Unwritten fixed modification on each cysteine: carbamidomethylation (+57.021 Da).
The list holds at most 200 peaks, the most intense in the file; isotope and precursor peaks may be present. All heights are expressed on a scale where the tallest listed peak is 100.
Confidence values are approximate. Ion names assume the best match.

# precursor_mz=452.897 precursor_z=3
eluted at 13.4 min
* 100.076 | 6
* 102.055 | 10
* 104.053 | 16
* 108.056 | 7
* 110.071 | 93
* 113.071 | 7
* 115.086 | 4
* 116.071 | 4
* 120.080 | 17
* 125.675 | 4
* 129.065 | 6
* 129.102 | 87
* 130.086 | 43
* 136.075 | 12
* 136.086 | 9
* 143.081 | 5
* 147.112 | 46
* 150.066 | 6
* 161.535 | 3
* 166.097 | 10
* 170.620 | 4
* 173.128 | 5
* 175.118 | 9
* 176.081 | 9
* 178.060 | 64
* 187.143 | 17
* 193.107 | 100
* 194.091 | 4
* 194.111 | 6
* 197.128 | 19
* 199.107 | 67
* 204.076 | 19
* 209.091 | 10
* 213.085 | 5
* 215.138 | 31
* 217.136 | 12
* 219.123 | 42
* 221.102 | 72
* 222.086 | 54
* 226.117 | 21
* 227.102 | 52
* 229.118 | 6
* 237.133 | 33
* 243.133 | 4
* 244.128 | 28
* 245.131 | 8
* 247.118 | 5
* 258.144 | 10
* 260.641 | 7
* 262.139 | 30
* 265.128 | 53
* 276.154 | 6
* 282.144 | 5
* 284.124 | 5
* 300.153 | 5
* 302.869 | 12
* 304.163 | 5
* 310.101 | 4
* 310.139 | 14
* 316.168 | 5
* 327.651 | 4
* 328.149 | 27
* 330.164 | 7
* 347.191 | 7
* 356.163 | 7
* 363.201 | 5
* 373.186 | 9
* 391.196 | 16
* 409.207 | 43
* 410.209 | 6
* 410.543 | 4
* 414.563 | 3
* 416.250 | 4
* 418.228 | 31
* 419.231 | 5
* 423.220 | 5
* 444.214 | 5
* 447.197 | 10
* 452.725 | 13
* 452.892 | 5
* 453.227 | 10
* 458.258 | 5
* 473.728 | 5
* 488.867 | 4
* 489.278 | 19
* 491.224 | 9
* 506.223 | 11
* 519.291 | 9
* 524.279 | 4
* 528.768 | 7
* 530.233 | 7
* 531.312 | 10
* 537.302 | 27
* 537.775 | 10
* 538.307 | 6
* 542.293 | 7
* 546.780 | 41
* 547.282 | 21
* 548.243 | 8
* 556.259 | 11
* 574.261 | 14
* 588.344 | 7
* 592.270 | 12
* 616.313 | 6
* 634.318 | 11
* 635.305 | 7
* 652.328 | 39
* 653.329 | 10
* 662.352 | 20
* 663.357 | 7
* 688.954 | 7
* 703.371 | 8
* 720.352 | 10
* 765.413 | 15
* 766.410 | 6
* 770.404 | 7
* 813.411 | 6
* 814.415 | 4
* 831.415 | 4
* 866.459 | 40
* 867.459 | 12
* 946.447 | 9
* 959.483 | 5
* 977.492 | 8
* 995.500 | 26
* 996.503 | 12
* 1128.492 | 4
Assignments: 147.112 y1, 262.139 y2, 409.207 y3, 537.302 y4, 652.328 y5, 765.413 y6, 866.459 y7, 995.500 y8, 546.780 y9++, 410.543 y10+++, 265.128 b2, 491.224 b4, 592.270 b5, 129.102 y1-H2O, 130.086 y1-NH3, 244.128 y2-H2O, 391.196 y3-H2O, 519.291 y4-H2O, 260.641 y4-NH3++, 634.318 y5-H2O, 635.305 y5-NH3, 977.492 y8-H2O, 537.775 y9-H2O++, 247.118 b2-H2O, 574.261 b5-H2O, 100.076 a1, 237.133 a2, 310.139 int. PET-H2O, 328.149 int. PET, 330.164 int. TLD, 458.258 int. TLDK, 506.223 int. DKFD, 556.259 int. PETLD, 102.055 imm E, 110.071 imm H, 120.080 imm F, 245.131 y2-H2O M+1, 410.209 y3 M+1, 538.307 y4 M+1, 547.282 y9++ M+1, 653.329 y5 M+1, 766.410 y6 M+1, 867.459 y7 M+1, 996.503 y8 M+1
Plausible peptides:
* [+26.0157]-THPETLDKFDK (prob. 85%)
PTMs: an acetaldehyde adduct on the N-terminus | Calculated mass: 1355.6721 Da | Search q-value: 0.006 | Neutral mass: 1355.669 Da | Order not shown by the fragments: none

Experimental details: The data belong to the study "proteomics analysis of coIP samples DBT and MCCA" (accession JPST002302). Sample species: Mus musculus. Cleaved with trypsin. Instrument = Q Exactive; fragmentation = HCD.